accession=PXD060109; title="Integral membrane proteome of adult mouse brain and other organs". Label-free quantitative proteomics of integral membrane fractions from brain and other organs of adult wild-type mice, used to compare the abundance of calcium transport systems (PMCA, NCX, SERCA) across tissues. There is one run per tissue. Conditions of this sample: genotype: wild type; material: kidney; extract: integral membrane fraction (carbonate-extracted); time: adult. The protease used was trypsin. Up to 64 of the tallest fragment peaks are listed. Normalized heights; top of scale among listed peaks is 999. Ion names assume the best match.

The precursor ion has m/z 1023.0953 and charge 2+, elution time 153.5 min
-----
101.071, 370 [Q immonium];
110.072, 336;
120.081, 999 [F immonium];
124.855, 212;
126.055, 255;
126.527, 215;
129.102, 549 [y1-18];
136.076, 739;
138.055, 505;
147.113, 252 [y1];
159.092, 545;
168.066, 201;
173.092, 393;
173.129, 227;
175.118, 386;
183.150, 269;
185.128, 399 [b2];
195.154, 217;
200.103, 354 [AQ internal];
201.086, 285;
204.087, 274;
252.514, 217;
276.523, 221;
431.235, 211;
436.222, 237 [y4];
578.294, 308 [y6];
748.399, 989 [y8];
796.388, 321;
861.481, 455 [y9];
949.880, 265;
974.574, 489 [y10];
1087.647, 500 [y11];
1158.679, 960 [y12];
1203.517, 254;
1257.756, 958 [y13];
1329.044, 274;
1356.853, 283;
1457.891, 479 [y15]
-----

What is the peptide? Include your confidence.
IAAQGFTVVAILLGLAASAMK - 99%

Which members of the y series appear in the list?
y1, y4, y6, y8, y9, y10, y11, y12, y13 and y15.

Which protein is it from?
HIG1 domain family member 2A (Higd2a, Q9CQJ1), residues 83 to 103.

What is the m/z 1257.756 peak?
The annotation at m/z 1257.756 is y13, which stands for the last 13 residues (VAILLGLAASAMK), charge 1+.

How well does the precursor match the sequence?
The error is +0.3 ppm relative to the theoretical m/z of 1023.0950.